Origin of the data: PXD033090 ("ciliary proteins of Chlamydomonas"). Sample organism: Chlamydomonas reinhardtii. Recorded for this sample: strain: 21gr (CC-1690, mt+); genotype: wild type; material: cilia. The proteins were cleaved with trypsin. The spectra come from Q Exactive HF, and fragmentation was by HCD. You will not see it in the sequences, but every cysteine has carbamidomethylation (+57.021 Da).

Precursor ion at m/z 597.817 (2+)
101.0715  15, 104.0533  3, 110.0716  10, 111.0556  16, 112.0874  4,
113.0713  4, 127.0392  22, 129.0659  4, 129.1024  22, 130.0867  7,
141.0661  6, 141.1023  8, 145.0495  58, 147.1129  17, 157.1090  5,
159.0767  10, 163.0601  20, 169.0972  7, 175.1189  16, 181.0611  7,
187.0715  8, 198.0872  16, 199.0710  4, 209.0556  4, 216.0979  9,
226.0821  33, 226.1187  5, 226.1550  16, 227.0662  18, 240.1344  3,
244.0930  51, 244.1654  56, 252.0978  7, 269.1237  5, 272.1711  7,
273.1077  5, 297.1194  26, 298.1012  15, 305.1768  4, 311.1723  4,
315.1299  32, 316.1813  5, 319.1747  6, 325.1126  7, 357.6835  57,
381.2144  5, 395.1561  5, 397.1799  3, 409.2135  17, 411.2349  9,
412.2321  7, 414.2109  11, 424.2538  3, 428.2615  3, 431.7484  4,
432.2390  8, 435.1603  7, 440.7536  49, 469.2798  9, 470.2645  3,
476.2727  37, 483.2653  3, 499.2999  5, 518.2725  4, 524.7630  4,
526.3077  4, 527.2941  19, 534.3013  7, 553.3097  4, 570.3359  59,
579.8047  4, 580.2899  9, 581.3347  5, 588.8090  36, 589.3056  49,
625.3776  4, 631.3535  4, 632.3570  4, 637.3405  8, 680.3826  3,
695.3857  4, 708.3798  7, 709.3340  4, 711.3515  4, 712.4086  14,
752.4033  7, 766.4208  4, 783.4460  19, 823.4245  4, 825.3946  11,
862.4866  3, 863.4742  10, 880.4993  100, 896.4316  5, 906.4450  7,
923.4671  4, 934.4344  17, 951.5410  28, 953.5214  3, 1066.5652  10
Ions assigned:
147.1129 → y1
244.1654 → y2
469.2798 → y4
625.3776 → y5
712.4086 → y6
783.4460 → y7
880.4993 → y8
440.7536 → y8²⁺
951.5410 → y9
476.2727 → y9²⁺
1066.5652 → y10
244.0930 → b2
315.1299 → b3
524.7630 → b10²⁺
129.1024 → y1-H2O
130.0867 → y1-NH3
226.1550 → y2-H2O
695.3857 → y6-NH3
766.4208 → y7-NH3
862.4866 → y8-H2O
863.4742 → y8-NH3
431.7484 → y8-H2O²⁺
432.2390 → y8-NH3²⁺
226.0821 → b2-H2O
227.0662 → b2-NH3
297.1194 → b3-H2O
298.1012 → b3-NH3
395.1561 → b4-NH3
934.4344 → b9-NH3
101.0715 → a1
216.0979 → a2
588.8090 → p-H2O²⁺
589.3056 → p-NH3²⁺
141.0661 → internal-AS-H2O
141.1023 → internal-AP-CO
159.0767 → internal-AS
169.0972 → internal-AP
187.0715 → internal-DA
226.1187 → internal-PQ
240.1344 → internal-APA
412.2321 → internal-PASR
637.3405 → internal-PASRPQ
112.0874 → imm R-NH3
Shortlist:
  QDAPASRPQPK (very high, 99%)
Molecular formula: C50H83N17O17
Calculated monoisotopic mass: 1193.6153 Da
Cleavages seen: 9 of 10
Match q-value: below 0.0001
Protein match: Uncharacterized protein (CHLRE_11g482001v5, A0A2K3D8S7)
Organism: Chlamydomonas reinhardtii
Neutral mass: 1193.619 Da
Order not shown by the fragments: P8-Q9